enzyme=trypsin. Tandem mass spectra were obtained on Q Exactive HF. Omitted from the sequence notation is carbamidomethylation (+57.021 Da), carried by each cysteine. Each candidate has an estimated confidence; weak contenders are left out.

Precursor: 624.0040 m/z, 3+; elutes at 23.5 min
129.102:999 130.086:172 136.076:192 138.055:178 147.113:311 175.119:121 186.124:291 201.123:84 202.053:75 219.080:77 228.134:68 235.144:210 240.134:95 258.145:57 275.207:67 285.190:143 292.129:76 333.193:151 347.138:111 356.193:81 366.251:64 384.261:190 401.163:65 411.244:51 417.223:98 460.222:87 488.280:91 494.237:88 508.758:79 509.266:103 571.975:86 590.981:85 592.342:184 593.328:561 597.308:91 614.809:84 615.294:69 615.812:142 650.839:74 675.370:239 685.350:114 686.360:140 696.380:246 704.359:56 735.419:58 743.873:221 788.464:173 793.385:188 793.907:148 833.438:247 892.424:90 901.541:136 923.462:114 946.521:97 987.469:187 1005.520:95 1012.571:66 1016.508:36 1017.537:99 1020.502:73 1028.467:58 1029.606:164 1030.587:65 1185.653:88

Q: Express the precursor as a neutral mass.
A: The expression (m/z − 1.00728) × 3 evaluates to 1868.990 Da.

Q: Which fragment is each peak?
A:
- 147.113: y1
- 488.280: y5
- 696.380: y7
- 833.438: y8
- 417.223: y8(2+)
- 946.521: y9
- 1185.653: y12
- 593.328: y12(2+)
- 650.839: y13(2+)
- 686.360: y14(2+)
- 743.873: y15(2+)
- 571.975: y17(3+)
- 590.981: y18(3+)
- 285.190: b3
- 384.261: b4
- 685.350: b7
- 130.086: y1-17
- 366.251: b4-18
- 129.102: a2
- 186.124: internal-GK
- 240.134: internal-PAA
- 401.163: internal-VDAD

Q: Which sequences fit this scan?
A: VGKVDADPAAIHAHGNGLK - almost certain, 99%
Apparently also in the isolation window: AM[+15.9949]QLIAEAEKK (2+), giving b2 219.080, y2 275.207, b3 347.138, b4 460.222, y6 675.370, y8 901.541